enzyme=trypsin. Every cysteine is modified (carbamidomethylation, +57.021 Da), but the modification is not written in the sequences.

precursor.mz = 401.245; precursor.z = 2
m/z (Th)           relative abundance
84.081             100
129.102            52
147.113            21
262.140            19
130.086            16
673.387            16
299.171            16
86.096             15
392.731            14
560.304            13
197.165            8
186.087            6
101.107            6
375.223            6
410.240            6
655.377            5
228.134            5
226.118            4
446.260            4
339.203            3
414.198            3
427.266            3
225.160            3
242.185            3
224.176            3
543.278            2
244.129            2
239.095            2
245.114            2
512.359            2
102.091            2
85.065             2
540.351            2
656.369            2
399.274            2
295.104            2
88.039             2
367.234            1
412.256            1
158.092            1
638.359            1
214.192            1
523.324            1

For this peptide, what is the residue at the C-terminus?
Residue: lysine (K).

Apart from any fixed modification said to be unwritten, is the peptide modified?
None to report.

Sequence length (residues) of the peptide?
It contains 7 residues.

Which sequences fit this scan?
KLNAIDK - good or KINALDK - speculative

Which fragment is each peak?
  84.081 Imm-K-NH3
  86.096 Imm-L/I
  88.039 Imm-D
  101.107 a1
  129.102 y1-H2O
  130.086 y1-NH3
  147.113 y1
  158.092 internal NA-CO
  186.087 internal NA
  214.192 a2
  224.176 b2-H2O
  225.160 b2-NH3
  228.134 internal LN
  242.185 b2
  244.129 y2-H2O
  245.114 y2-NH3
  262.140 y2
  299.171 internal LNA
  339.203 b3-NH3
  375.223 y3
  392.731 p-NH3^2
  399.274 a4
  410.240 b4-NH3
  412.256 internal LNAI
  414.198 internal NAID
  427.266 b4
  446.260 y4
  512.359 a5
  523.324 b5-NH3
  540.351 b5
  543.278 y5-NH3
  560.304 y5
  655.377 b6
  673.387 y6